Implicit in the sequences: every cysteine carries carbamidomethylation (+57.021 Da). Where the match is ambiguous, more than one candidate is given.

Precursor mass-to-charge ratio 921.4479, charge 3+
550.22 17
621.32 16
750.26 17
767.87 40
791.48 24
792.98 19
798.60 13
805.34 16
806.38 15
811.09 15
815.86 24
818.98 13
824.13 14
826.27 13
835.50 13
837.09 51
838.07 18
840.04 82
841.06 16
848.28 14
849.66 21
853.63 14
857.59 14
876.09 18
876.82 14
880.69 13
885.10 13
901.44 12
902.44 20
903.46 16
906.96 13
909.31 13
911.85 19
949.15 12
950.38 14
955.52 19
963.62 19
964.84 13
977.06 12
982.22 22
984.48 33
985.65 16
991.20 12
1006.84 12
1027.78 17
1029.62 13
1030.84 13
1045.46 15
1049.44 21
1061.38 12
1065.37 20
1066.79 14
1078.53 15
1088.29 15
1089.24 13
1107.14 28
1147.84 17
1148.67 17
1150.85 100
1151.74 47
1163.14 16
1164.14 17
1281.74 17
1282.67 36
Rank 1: IVALEVDHYSNAGNTLDLSEAIM[Oxidation]DR
Estimated probability: 90%
Elemental formula: C117H188N32O43S; Monoisotopic mass: 2761.3229 Da; Mass error: -0.4 ppm; Explained intensity: 21%; Bond coverage: 6 of 24; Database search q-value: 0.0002; Protein's organism: Equus caballus
Assigned peaks: 837.09 -> y7+; 1107.14 -> b21++; 849.66 -> b16++; 1065.37 -> y9+; 792.98 -> b15++; 963.62 -> b18++; 838.07 -> y7+ isotope; 550.22 -> y4+; 750.26 -> y6+; 621.32 -> y5+ or b11++; 950.38 -> y8+; 906.96 -> b17++; 1006.84 -> b19++

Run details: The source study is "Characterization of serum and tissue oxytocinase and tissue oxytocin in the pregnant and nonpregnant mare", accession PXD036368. Organism of origin: Equus caballus. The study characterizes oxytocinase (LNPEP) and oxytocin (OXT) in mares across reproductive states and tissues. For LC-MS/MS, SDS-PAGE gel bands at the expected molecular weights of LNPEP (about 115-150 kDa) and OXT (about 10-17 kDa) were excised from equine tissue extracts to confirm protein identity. The proteins were cleaved with trypsin. MS/MS acquired on Orbitrap Fusion. The fragment scans are low resolution (about ±0.5 m/z).